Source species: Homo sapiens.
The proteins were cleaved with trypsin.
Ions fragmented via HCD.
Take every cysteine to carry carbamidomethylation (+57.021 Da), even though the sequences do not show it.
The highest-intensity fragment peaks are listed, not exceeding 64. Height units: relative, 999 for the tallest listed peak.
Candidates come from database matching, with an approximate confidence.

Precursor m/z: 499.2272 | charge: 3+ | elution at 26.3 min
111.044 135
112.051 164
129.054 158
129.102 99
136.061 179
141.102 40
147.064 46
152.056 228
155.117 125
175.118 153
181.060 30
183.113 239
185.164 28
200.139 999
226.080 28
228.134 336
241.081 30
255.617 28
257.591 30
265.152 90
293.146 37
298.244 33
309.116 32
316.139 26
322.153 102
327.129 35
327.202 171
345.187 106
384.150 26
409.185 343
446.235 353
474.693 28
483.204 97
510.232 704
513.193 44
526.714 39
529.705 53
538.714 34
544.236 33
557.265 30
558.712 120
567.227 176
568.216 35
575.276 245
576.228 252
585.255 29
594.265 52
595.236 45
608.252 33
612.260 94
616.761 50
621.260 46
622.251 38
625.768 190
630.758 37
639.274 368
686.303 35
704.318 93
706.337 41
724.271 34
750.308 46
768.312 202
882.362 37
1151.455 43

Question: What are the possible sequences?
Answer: NLVGETNEETSM[+15.9949]R (0.99)

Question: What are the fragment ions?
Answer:
ion	m/z
y1	175.118
a2	200.139
b2	228.134
y4^2	255.617
y2	322.153
b3	327.202
y3-CH4SO	345.187
y3	409.185
y4-CH4SO	446.235
y8-H2O^2	483.204
y4	510.232
y5-CH4SO	575.276
y10-H2O^2	576.228
y5-H2O	621.260
y5-NH3	622.251
y11-H2O^2	625.768
y5	639.274
y6-CH4SO	704.318
y6-H2O	750.308
y6	768.312
y7	882.362
y10-H2O	1151.455

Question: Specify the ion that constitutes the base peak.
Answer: The peak at m/z 200.139 is the ion a2, which here means the first 2 residues (NL), charge 1+, minus CO.

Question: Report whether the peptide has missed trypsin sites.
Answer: There are none.

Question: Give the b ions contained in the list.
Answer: b2 and b3.

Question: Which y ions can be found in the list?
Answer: y1, y2, y3, y4, y5, y6 and y7.